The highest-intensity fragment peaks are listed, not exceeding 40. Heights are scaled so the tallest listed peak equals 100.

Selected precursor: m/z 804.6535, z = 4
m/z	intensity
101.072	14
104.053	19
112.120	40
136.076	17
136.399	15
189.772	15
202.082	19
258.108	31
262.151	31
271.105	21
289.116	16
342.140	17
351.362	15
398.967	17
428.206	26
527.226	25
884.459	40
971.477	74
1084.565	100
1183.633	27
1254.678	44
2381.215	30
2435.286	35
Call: QTGWAMLASNSVQEVMDLAVISHAATLESR
Estimated probability: 60%
Other possibilities: other (confidence 40%)
Peak annotations: [(101.072, "a1"), (104.053, "imm(M)"), (202.082, "int. SN"), (258.108, "int. QE"), (262.151, "y2"), (527.226, "b5-NH3"), (884.459, "y8"), (971.477, "y9"), (1084.565, "y10"), (1183.633, "y11"), (1254.678, "y12")]

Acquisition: Recorded for this sample: organism: Treponema pedis; material: cell pellet. Proteins were cut into peptides with trypsin. Instrument of acquisition: Q Exactive.